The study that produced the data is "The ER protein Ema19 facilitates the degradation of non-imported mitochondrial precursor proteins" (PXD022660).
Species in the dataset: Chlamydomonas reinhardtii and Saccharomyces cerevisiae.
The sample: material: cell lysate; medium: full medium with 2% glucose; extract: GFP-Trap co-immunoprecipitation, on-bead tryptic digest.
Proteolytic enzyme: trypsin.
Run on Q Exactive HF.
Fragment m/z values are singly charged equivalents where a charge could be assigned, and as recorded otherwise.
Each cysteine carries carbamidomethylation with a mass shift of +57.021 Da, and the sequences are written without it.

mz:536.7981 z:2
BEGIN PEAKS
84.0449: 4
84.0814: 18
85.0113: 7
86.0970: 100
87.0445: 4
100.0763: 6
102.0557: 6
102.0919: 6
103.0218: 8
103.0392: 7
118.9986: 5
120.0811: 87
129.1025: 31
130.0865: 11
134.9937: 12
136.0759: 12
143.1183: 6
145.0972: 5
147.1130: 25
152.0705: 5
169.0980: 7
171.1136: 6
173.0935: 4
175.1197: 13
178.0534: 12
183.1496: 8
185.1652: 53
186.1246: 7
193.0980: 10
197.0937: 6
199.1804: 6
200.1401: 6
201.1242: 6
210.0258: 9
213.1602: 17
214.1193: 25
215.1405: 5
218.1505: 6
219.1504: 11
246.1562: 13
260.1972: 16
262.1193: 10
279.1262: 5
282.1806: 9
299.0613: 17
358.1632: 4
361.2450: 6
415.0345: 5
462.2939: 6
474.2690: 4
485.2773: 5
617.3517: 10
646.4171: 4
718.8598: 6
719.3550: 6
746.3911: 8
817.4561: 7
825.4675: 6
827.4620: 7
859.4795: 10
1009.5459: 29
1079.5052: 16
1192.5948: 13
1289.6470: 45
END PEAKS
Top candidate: VNIELEDLK
Conf.: 0.99
PTMs: none; Elemental formula: C47H81N11O17; Mass error: +0.4 ppm; Source protein: AP-1 complex subunit mu-1-I (APM1, Q00776); Position in protein: 268-276; Order taken from the database: V1-N2, L5-D7
Fragment annotation:
BEGIN PEAKS
84.0449: 4 <immonium E-H2O>
84.0814: 18 <immonium K-NH3>
85.0113: 7 <?>
86.0970: 100 <immonium L/I>
87.0445: 4 <?>
100.0763: 6 <?>
102.0557: 6 <immonium E>
102.0919: 6 <?>
103.0218: 8 <?>
103.0392: 7 <?>
118.9986: 5 <?>
120.0811: 87 <?>
129.1025: 31 <y1-H2O>
130.0865: 11 <y1-NH3>
134.9937: 12 <?>
136.0759: 12 <?>
143.1183: 6 <?>
145.0972: 5 <?>
147.1130: 25 <y1>
152.0705: 5 <?>
169.0980: 7 <?>
171.1136: 6 <?>
173.0935: 4 <?>
175.1197: 13 <?>
178.0534: 12 <?>
183.1496: 8 <?>
185.1652: 53 <?>
186.1246: 7 <a2>
193.0980: 10 <?>
197.0937: 6 <b2-NH3>
199.1804: 6 <?>
200.1401: 6 <?>
201.1242: 6 <?>
210.0258: 9 <?>
213.1602: 17 <?>
214.1193: 25 <b2>
215.1405: 5 <?>
218.1505: 6 <?>
219.1504: 11 <?>
246.1562: 13 <?>
260.1972: 16 <y2>
262.1193: 10 <?>
279.1262: 5 <?>
282.1806: 9 <?>
299.0613: 17 <?>
358.1632: 4 <int(LED)>
361.2450: 6 <?>
415.0345: 5 <?>
462.2939: 6 <?>
474.2690: 4 <?>
485.2773: 5 <?>
617.3517: 10 <y5>
646.4171: 4 <?>
718.8598: 6 <?>
719.3550: 6 <?>
746.3911: 8 <y6>
817.4561: 7 <?>
825.4675: 6 <?>
827.4620: 7 <?>
859.4795: 10 <y7>
1009.5459: 29 <?>
1079.5052: 16 <?>
1192.5948: 13 <?>
1289.6470: 45 <?>
END PEAKS